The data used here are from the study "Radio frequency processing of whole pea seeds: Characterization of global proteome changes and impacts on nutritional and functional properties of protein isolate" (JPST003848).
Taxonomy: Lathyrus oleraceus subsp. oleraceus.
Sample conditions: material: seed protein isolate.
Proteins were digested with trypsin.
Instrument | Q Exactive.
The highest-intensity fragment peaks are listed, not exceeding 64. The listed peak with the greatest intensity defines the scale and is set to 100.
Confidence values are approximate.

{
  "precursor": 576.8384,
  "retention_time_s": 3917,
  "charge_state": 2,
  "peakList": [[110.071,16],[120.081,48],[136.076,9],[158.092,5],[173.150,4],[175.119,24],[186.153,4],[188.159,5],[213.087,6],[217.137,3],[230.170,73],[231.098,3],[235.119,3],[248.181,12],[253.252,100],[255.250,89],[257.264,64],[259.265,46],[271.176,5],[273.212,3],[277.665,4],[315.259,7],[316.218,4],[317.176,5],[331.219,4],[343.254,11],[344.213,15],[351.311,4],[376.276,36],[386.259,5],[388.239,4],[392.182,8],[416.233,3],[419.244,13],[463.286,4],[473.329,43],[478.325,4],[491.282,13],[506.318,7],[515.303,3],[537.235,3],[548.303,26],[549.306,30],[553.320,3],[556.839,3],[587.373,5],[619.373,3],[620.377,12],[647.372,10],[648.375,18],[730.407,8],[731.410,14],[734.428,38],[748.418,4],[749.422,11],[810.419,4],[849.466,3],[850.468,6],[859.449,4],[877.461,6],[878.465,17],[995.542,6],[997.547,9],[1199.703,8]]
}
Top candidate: [+229.1629]-LYLDMLR (prob. 85%)
Elemental formula: C50[13C]4H90N11[15N]O13S
Precursor error: +4.1 ppm
Intensity explained: 21%
Organism: Pisum sativum
Explained peaks: y1 (175.119); y3 (419.244); y6 (810.419); b1 (343.254); b2 (506.318); b4 (734.428); y1-NH3 (158.092); y2-NH3 (271.176); a1 (315.259); a2 (478.325); Imm-Y (136.076); intact tag (230.170)
Further peaks fit a co-eluting peptide: [+229.1629]-NFGVTEFINPK[+229.1629] (3+), giving y1 (376.276); y2 (473.329); b2 (491.282); b3 (548.303); y3 (587.373); b4 (647.372); b5 (748.418); b6 (877.461)